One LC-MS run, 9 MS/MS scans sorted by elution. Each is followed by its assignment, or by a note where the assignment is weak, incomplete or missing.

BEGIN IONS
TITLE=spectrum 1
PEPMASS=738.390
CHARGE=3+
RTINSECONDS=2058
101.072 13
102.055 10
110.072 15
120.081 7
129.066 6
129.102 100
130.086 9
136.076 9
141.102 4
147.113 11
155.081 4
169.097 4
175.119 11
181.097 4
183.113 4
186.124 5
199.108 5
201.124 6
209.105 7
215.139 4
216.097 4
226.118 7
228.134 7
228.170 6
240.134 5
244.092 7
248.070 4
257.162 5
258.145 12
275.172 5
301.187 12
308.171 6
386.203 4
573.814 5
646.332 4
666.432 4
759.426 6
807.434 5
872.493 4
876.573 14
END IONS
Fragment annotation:
147.113 → y1
275.172 → y2
646.332 → y5
759.426 → y6
872.493 → y7
807.434 → y14^2+
228.170 → b2
129.102 → y1-H2O
130.086 → y1-NH3
257.162 → y2-H2O
258.145 → y2-NH3
386.203 → y3-H2O
101.072 → immonium Q
102.055 → immonium E
Best hit: VKNEEPTTQEGKIIELEQK
Certainty: probable
Alternatives: none

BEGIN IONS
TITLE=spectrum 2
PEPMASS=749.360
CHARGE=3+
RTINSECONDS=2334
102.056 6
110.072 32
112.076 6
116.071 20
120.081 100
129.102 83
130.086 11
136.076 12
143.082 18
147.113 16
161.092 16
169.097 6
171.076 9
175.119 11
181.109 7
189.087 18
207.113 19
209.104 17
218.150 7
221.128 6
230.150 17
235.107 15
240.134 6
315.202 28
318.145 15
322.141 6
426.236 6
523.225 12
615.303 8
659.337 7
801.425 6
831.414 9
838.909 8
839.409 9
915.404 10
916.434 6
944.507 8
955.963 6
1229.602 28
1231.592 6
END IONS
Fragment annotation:
147.113 → y1
218.150 → y2
315.202 → y3
659.337 → y6
1229.602 → y11
615.303 → y11^2+
838.909 → y15^2+
955.963 → y17^2+
189.087 → b2
129.102 → y1-H2O
130.086 → y1-NH3
426.236 → y4-NH3
171.076 → b2-H2O
318.145 → b3-H2O
161.092 → a2
169.097 → internal-PA
207.113 → internal-FS-CO
230.150 → internal-TK
235.107 → internal-FS
322.141 → internal-SFS
102.056 → immonium E
120.081 → immonium F
839.409 → y15^2+ isotope
Best hit: STFSFSMTKPSEKESEQPAK
Certainty: probable
Alternatives: none

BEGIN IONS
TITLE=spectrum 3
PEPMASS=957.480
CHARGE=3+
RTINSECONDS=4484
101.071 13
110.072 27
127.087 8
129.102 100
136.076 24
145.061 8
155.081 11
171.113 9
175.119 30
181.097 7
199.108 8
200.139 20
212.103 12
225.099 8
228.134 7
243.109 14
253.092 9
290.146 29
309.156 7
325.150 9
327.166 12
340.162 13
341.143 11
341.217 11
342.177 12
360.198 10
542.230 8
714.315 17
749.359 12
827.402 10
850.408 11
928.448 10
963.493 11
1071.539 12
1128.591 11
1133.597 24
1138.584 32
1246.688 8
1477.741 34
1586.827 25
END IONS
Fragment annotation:
175.119 → y1
290.146 → y2
542.230 → y4
714.315 → y6
827.402 → y7
928.448 → y8
1138.584 → y10
1477.741 → y13
1071.539 → y19^2+
145.061 → b2
309.156 → internal-PTQ-H2O
327.166 → internal-PTQ
340.162 → internal-PNQ
342.177 → internal-NQV
101.071 → immonium Q
110.072 → immonium H
Best hit: GSSGPTQINQVVSHPNQPLTITAHDDR at M+1
Certainty: probable
Alternatives: none

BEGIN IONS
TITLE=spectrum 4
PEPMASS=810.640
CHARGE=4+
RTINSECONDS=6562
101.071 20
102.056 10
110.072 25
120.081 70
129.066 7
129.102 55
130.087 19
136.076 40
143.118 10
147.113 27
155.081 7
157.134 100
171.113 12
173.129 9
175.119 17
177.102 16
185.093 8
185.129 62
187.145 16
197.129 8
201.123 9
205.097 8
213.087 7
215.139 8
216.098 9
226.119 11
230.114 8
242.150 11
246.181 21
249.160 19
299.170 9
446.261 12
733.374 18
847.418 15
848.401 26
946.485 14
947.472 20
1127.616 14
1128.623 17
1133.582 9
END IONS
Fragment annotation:
147.113 → y1
246.181 → y2
446.261 → y4
733.374 → y7
847.418 → y8
946.485 → y9
185.129 → b2
129.102 → y1-H2O
130.087 → y1-NH3
157.134 → a2
143.118 → internal-LG-CO
171.113 → internal-LG
173.129 → internal-VT-CO
177.102 → internal-GF-CO
201.123 → internal-VT
205.097 → internal-GF
101.071 → immonium Q
102.056 → immonium E
120.081 → immonium F
Best hit: ALLGFSSDVTDREDDKNQDSVVNGTEAEVK at M+1
Certainty: uncertain
Alternatives: none

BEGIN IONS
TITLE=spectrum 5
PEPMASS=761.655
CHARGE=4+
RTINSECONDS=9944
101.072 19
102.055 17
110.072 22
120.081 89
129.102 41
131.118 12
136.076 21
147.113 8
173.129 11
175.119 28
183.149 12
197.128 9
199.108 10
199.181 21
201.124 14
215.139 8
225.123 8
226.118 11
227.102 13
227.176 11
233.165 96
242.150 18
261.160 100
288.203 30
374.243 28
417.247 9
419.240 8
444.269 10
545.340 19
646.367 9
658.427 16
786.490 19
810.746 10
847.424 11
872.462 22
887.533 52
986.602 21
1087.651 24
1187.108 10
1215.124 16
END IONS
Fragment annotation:
175.119 → y1
288.203 → y2
417.247 → y3
545.340 → y4
658.427 → y5
786.490 → y6
887.533 → y7
444.269 → y7^2+
986.602 → y8
1087.651 → y9
1215.124 → y21^2+
261.160 → b2
374.243 → b3
233.165 → a2
173.129 → internal-TV-CO
197.128 → internal-LT-H2O
199.108 → internal-PE-CO
199.181 → internal-IL-CO
201.124 → internal-TV
215.139 → internal-LT
227.102 → internal-PE
227.176 → internal-IL
242.150 → internal-LQ
101.072 → immonium Q
102.055 → immonium E
120.081 → immonium F
Best hit: LFILQGPEEDREAESELTVTQLKELR
Certainty: probable
Alternatives: none

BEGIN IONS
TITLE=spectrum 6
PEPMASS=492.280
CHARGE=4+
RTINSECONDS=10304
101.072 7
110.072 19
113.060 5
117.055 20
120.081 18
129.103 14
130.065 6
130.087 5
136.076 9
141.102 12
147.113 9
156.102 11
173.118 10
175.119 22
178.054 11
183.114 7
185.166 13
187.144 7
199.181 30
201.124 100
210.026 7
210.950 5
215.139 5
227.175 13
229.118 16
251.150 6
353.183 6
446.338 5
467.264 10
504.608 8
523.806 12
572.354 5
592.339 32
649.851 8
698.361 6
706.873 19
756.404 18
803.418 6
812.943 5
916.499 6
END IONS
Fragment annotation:
175.119 → y1
467.264 → y7^2+
523.806 → y8^2+
592.339 → y9^2+
649.851 → y10^2+
706.873 → y11^2+
756.404 → y12^2+
504.608 → y12^3+
812.943 → y13^2+
229.118 → b2
803.418 → y6-NH3
916.499 → y7-NH3
698.361 → y11-NH3^2+
201.124 → a2
199.181 → internal-IL-CO
227.175 → internal-IL
251.150 → internal-HL
110.072 → immonium H
120.081 → immonium F
Best hit: DILLVNDHLLNFVRER
Certainty: probable
Alternatives: none

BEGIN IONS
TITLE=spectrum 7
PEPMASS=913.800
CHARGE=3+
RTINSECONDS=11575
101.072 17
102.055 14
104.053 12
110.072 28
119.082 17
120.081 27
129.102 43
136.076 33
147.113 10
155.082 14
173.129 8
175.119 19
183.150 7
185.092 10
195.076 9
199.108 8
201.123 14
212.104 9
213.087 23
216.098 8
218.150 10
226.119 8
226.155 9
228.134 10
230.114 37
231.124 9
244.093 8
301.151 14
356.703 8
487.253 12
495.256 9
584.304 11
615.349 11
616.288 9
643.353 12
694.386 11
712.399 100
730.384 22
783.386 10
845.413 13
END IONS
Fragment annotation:
147.113 → y1
218.150 → y2
615.349 → y6
712.399 → y7
356.703 → y7^2+
230.114 → b2
301.151 → b3
129.102 → y1-H2O
201.123 → y2-NH3
694.386 → y7-H2O
212.104 → b2-H2O
213.087 → b2-NH3
228.134 → internal-GLG
495.256 → internal-PPGDK
101.072 → immonium Q
102.055 → immonium E
Best hit: TQASQVQGLGSLEEAVEALDPPGDKAK at M+1
Certainty: uncertain
Alternatives: none

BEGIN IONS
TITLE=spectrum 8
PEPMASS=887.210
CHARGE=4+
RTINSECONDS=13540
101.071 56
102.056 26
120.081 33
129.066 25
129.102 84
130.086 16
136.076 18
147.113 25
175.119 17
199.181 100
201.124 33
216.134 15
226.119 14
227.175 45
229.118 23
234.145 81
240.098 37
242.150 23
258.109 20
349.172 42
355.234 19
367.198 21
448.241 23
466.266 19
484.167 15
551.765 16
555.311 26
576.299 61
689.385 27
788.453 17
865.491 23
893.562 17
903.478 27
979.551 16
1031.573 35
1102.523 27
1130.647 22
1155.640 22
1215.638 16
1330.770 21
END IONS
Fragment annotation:
147.113 → y1
234.145 → y2
349.172 → y3
448.241 → y4
576.299 → y6
689.385 → y7
788.453 → y8
903.478 → y9
1031.573 → y10
1130.647 → y11
1330.770 → y13
865.491 → y17^2+
979.551 → y19^2+
227.175 → b2
355.234 → b3
1102.523 → b9
551.765 → b9^2+
129.102 → y1-H2O
130.086 → y1-NH3
216.134 → y2-H2O
199.181 → a2
129.066 → internal-GA
201.124 → internal-SL
229.118 → internal-EV
240.098 → internal-EQ-H2O
242.150 → internal-LQ
258.109 → internal-EQ
101.071 → immonium Q
102.056 → immonium E
Best hit: ILQC(+57.02)TKDNEVEQEDLAQSLSLVKDVIGAVDSK at M+1
Certainty: probable
Alternatives: none

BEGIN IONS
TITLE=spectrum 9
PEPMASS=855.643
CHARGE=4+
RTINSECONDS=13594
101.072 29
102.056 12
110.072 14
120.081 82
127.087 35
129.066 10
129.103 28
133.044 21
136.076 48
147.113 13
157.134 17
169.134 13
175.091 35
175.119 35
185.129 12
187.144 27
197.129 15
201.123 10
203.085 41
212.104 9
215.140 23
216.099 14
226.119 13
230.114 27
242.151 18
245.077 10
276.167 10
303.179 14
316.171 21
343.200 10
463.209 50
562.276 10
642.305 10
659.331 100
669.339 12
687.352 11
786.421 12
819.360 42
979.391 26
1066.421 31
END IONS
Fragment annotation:
175.119 → y1
303.179 → y2
463.209 → y3
562.276 → y4
659.331 → y5
819.360 → y6
979.391 → y7
1066.421 → y8
203.085 → b2
316.171 → b3
687.352 → b8
786.421 → b9
642.305 → y5-NH3
669.339 → b8-H2O
175.091 → a2
129.066 → internal-AG
157.134 → internal-LA-CO
169.134 → internal-PV-CO
185.129 → internal-LA
187.144 → internal-IT-CO
197.129 → internal-PV
212.104 → internal-TQ-H2O
215.140 → internal-IT
216.099 → internal-SQ
230.114 → internal-TQ
242.151 → internal-QL
245.077 → internal-DE
343.200 → internal-ITQ
101.072 → immonium Q
102.056 → immonium E
120.081 → immonium F
133.044 → immonium C(cam)
136.076 → immonium Y
Best hit: AMLAGATAVYSQFITQLTDENQSC(+57.02)C(+57.02)PVC(+57.02)QR
Certainty: probable
Alternatives: none

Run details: This sample is of Homo sapiens origin. Experimental condition: material: peripheral blood mononuclear cells; treatment: inflammatory stimulation; extract: nuclear proteins; method: Q Exactive LC-MS/MS. Digestion of the proteins employed trypsin. Tandem mass spectra were obtained by HCD.